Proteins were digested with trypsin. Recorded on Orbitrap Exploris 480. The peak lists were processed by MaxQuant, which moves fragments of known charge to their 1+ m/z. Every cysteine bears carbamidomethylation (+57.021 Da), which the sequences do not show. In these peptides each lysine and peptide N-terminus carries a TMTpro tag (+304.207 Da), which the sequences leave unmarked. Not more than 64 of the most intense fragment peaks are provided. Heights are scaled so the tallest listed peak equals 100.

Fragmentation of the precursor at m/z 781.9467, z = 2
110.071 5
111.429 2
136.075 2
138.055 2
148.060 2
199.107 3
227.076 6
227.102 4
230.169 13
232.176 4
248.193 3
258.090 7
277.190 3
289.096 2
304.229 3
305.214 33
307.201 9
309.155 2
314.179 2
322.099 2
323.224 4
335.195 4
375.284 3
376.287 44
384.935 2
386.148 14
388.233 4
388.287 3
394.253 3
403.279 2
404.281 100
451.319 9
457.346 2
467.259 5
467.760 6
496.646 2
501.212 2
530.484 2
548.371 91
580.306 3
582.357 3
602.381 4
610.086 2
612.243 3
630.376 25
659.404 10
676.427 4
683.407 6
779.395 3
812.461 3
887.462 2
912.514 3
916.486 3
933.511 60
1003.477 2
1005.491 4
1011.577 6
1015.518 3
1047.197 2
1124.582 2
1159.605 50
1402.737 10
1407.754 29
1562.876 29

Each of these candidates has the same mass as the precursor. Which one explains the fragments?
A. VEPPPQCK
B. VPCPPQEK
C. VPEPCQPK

C, which is VPEPCQPK.

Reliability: good, 95%
Matched peaks:
199.107: internal PE-CO
227.102: internal PE
258.090: internal PC
289.096: internal CQ
305.214: tag ion
376.287: a1
386.148: internal PCQ
404.281: b1
451.319: y1
467.259: y5++
467.760: y5++ isotope
548.371: y2
580.306: y7++
602.381: a3
612.243: internal PEPCQ
630.376: b3
659.404: y3-NH3
676.427: y3
887.462: b5
916.486: y5-NH3
933.511: y5
1015.518: b6
1159.605: y7
1562.876: parent